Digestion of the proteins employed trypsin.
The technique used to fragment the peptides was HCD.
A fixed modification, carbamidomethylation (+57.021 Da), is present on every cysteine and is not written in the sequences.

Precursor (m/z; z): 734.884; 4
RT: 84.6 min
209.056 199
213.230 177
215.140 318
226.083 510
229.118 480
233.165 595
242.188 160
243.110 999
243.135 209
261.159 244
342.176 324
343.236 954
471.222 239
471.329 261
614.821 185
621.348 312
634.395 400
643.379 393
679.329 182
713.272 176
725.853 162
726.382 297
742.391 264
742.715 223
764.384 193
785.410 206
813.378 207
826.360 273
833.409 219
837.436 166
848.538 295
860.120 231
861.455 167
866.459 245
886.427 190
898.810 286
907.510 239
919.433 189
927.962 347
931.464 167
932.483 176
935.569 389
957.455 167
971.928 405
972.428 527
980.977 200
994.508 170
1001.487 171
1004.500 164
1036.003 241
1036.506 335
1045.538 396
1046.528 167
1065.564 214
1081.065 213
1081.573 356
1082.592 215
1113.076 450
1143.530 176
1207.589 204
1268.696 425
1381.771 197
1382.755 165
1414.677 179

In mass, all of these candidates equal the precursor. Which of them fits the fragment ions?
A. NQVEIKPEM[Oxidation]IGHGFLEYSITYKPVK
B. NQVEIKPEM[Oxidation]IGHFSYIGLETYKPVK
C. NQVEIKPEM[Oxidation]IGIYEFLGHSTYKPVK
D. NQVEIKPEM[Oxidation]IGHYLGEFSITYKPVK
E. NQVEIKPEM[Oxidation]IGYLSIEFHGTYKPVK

NQVEIKPEM[Oxidation]IGHYLGEFSITYKPVK, choice D. Counting the matched b and y ions gives 12 for A, 9 for B, 9 for C, 15 for D and 11 for E.

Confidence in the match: high, 98%
Ions assigned: 215.14 = IT internal, 226.08 = b2-NH3, 229.12 = VE internal, 242.19 = IK internal, 243.11 = b2, 243.14 = EI internal, 342.18 = b3, 343.24 = y3, 471.22 = b4, 471.33 = y4, 634.40 = y5, 742.39 = y19+++, 848.54 = y7, 861.46 = y15-NH3++, 898.81 = y23+++, 919.43 = b16-NH3++, 927.96 = b16++, 935.57 = y8, 1001.49 = b17++, 1036.00 = b18-H2O++, 1036.51 = b18-NH3++, 1113.08 = y19++, 1268.70 = y11, 1381.77 = y12